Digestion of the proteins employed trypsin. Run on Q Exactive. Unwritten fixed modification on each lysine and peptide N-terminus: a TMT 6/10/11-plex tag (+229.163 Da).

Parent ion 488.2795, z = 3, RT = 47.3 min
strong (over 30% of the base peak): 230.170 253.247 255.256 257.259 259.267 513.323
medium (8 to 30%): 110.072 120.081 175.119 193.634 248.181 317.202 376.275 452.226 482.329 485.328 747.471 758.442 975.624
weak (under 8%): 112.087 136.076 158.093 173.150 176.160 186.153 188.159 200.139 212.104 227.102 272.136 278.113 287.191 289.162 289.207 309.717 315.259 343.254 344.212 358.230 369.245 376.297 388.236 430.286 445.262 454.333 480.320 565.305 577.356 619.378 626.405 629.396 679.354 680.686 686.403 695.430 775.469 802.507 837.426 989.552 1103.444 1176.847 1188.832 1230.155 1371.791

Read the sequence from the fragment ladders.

Charge 3+ and m/z 488.2795 put the neutral mass of the precursor at 1461.817 Da.

y ladder, starting at 19.018 for water plus a proton, read from the C-terminus:
y1 175.119: +156.101 = R
y2 289.162: +114.043 = N
y3 452.226: +163.064 = Y
y4 565.305: +113.079 = L/I
y5 679.354: +114.049 = N
y7 837.426: +158.072 = tentatively A + S, or G + T, order unknown
The gap from the last y ion to the whole peptide (MH+) is 625.40, which corresponds to an unread stretch

With a proton (1.007) as the starting point, the b ladder from the N-terminus reads:
b1 317.202: +316.195 = S with the terminal +229.16
b3 513.323: +196.121 = tentatively P + V, order unknown
b4 626.405: +113.082 = L/I

The steps fix S[196.121]L[158.072]NLYNR, where a mass stands for residues that they leave open. Read L as L or I.

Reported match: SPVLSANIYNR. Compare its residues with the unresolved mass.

PV weighs 196.121, for the gap of 196.121.
SA weighs 158.069, for the gap of 158.072.
Calculated mass 1461.814 Da; observed 1461.817 Da.

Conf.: 99%
Fragment assignments: {"imm. R-NH3": 112.087, "imm. Y": 136.076, "y1-NH3": 158.093, "y1": 175.119, "whole tag": 230.170, "y2-NH3": 272.136, "y2": 289.162, "a1": 289.207, "b1": 317.202, "y3": 452.226, "a3": 485.328, "b3": 513.323, "y4": 565.305, "b4": 626.405, "y5": 679.354, "b5-H2O": 695.430, "y7": 837.426}